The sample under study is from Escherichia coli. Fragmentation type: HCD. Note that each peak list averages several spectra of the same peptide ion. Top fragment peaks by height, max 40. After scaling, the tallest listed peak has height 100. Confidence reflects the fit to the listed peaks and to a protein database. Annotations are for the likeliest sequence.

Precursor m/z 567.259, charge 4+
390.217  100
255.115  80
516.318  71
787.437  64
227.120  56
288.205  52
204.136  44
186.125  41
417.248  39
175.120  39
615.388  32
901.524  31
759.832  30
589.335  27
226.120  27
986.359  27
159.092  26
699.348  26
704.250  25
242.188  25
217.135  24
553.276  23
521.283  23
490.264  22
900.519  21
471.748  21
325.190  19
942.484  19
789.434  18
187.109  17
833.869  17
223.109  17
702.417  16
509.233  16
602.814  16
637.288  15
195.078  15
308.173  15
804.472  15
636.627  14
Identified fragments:
ion	m/z
y2	204.136
y3	390.217
y6	699.348
y8	942.484
y8(2+)	471.748
y9(2+)	521.283
y10(2+)	602.814
y16(3+)	636.627
y2-H2O	186.125
y2-NH3	187.109
b2-NH3	195.078
W immonium	159.092
Interpretation: NPFSDRDDDYVSRPPDWGK (very likely)
Share of listed intensity explained: 29%
Bonds covered: 7 of 18
Source protein: Protein nucleotidyltransferase SelO (selO, P77649)
Residues: 452-470
Organism: Escherichia coli
Order taken from the database: N1-F3, S4-D9, S12-R13, P14-D16, G18-K19